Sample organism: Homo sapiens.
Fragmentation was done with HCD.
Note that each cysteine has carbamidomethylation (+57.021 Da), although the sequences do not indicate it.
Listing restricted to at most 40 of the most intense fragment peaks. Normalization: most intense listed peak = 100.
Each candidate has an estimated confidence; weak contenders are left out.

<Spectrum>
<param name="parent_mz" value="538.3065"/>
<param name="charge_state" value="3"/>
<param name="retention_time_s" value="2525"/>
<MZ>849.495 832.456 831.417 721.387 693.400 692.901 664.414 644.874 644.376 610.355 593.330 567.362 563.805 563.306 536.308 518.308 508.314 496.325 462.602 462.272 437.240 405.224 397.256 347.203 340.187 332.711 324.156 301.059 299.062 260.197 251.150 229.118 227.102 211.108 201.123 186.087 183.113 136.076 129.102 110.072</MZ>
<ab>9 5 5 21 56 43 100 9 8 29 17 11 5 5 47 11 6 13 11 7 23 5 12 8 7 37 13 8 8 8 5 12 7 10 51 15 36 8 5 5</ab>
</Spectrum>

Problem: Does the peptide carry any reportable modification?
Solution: Negative.

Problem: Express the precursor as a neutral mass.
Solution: Applying (m/z − 1.00728) × 3 yields 1611.898 Da.

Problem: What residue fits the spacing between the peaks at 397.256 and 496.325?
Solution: The interval measures 99.069 and matches valine (V), residue mass 99.068.

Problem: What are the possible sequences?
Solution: EVPPELVGQPAVHLK
Confidence in the match: very strong

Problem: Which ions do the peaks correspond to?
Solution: immonium H (110.072), y1-H2O (129.102), GQ internal (186.087), a2 (201.123), b2-H2O (211.108), PE internal (227.102), b2 (229.118), HL internal (251.150), y2 (260.197), PPE internal (324.156), y6(2+) (332.711), PEL internal (340.187), y3 (397.256), PAVH internal (405.224), PPEL internal (437.240), y13(3+) (462.272), y13(3+)+i (462.602), y4 (496.325), PAVHL internal (518.308), PPELV internal (536.308), y5 (567.362), PPELVG internal (593.330), y12(2+) (644.376), y12(2+)+i (644.874), y6 (664.414), y13(2+) (692.901), y13(2+)+i (693.400), y8 (849.495)